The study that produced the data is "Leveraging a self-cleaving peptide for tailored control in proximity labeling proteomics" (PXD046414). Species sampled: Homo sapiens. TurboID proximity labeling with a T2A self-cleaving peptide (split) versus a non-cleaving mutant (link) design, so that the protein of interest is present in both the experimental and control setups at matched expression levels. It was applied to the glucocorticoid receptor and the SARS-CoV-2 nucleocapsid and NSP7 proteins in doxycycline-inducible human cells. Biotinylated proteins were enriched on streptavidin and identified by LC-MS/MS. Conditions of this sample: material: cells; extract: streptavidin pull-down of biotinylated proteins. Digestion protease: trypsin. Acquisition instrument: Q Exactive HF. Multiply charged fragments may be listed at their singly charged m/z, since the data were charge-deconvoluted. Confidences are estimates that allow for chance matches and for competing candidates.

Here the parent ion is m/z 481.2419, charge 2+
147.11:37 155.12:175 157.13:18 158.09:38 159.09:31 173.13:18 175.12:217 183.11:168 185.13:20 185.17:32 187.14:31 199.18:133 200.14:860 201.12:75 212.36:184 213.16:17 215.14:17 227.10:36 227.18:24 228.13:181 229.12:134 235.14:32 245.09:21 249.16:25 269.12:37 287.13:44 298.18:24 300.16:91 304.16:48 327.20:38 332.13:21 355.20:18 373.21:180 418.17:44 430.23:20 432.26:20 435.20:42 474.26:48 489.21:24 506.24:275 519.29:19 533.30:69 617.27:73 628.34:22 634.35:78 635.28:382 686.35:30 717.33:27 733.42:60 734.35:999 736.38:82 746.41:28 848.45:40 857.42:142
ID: NIVEAMER (99%)
Calculated mass: 960.4699 Da
Precursor error: -0.6 ppm
Cleavage: one end was not made by the enzyme
Marked peaks:
- 175.12: y1
- 304.16: y2
- 435.20: y3
- 506.24: y4
- 635.28: y5
- 734.35: y6
- 228.13: b2
- 327.20: b3
- 158.09: y1-NH3
- 287.13: y2-NH3
- 418.17: y3-NH3
- 489.21: y4-NH3
- 617.27: y5-H2O
- 717.33: y6-NH3
- 200.14: a2
- 185.17: int(IV-CO)
- 201.12: int(VE-CO)
- 213.16: int(IV)
- 229.12: int(VE)
- 300.16: int(VEA)
- 332.13: int(EAM)